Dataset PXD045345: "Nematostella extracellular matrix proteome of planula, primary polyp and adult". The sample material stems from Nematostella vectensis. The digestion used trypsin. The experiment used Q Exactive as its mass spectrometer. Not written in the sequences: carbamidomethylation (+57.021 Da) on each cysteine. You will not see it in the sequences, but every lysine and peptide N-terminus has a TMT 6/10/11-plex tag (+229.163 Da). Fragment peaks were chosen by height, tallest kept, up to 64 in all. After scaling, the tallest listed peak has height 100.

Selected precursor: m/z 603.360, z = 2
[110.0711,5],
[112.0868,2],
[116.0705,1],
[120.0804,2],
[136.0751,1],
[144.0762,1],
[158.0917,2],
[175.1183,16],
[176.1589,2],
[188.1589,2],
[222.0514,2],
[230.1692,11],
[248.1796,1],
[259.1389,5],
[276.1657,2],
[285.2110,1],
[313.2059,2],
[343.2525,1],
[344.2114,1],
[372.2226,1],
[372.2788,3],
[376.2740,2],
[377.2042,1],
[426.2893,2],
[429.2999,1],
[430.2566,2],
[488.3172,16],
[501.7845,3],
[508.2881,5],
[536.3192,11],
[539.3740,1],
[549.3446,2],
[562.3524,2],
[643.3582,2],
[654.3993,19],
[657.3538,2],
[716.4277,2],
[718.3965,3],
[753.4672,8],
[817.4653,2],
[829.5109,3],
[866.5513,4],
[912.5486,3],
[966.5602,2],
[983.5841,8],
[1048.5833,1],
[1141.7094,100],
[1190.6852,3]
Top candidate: M(ox)LLDVITR (99%)
Calculated monoisotopic mass: 1204.7052 Da; Bonds covered: 6 of 7; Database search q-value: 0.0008; Source protein: Bactericidal permeability-increasing protein (NEMVEDRAFT_v1g239167, A7RLN8); Protein's organism: Nematostella vectensis; Measured neutral mass: 1204.705 Da
Assignments: 112.0868 R-NH3 immonium, 158.0917 y1-NH3+, 175.1183 y1+, 230.1692 tag ion, 259.1389 y2-NH3+, 276.1657 y2+, 372.2226 y3-NH3+, 377.2042 b1+, 426.2893 b2-CH4SO+, 488.3172 y4+, 539.3740 b3-CH4SO+, 654.3993 b4-CH4SO+, 716.4277 y6+, 718.3965 b4+, 753.4672 b5-CH4SO+, 817.4653 b5+, 829.5109 y7+, 866.5513 b6-CH4SO+